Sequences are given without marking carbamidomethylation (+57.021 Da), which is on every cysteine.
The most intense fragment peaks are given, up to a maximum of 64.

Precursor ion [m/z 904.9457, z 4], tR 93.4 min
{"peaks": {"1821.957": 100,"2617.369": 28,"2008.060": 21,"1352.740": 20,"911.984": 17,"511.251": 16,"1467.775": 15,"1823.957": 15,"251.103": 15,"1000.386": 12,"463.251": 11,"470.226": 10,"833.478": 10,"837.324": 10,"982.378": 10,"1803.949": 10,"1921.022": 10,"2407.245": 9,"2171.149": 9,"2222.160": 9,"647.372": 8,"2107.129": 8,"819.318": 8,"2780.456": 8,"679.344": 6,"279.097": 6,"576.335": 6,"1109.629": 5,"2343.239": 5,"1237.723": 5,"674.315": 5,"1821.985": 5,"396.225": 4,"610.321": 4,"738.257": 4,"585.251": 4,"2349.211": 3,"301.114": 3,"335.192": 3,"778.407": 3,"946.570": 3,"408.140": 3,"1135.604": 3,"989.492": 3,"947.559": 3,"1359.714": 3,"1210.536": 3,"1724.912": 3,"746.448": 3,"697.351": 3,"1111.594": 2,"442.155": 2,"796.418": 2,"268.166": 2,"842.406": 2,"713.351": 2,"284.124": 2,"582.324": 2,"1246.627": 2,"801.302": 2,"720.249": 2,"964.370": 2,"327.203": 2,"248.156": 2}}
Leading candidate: DYEGTGDVYPLGQDVSVPGSLN(deam)DKYLSVAIGASTK
Probability correct: 0.98
Elemental formula: C159H246N38O58; Matched intensity: 80%; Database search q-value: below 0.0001; From protein: APP protein (app, Q50JB7); Organism: Sordaria macrospora; Measured neutral mass: 3615.754 Da; Order not shown by the fragments: D1-Y2, G4-D7, P10-L11, G12-Q13, G19-L21, G31-A32, T34-K35
Fragment matches: y2 = 248.16 | y3 = 335.19 | y5 = 463.25 | y6 = 576.34 | y7 = 647.37 | y8 = 746.45 | y9 = 833.48 | y10 = 946.57 | y11 = 1109.63 | y12 = 1237.72 | y13 = 1352.74 | y14 = 1467.78 | y17 = 1724.91 | y18 = 1821.96 | y19 = 1921.02 | y20 = 2008.06 | y21 = 2107.13 | y22 = 2222.16 | y22^2 = 1111.59 | y24 = 2407.25 | y26 = 2617.37 | y27 = 2780.46 | b2 = 279.10 | b3 = 408.14 | b7 = 738.26 | b8 = 837.32 | b9 = 1000.39 | b11 = 1210.54 | y18-18 = 1803.95 | b7-18 = 720.25 | b8-18 = 819.32 | b9-18 = 982.38 | a2 = 251.10 | PLG internal = 268.17 | GQD internal = 301.11 | PLGQ internal = 396.23 | PGSLN(deam) internal = 470.23 | PLGQD internal = 511.25 | PGSLN(deam)D internal = 585.25 | PLGQDV internal = 610.32

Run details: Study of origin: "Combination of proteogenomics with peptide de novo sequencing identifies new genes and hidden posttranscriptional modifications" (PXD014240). Origin (species): Sordaria macrospora. Conditions of this sample: strain: R19027 (wild type); genotype: wild type; genome: PRJNA391581; material: mycelium; time: 7 days; medium: BMM liquid medium; method: trypsin digestion, pH 8. Proteins were cut into peptides with trypsin.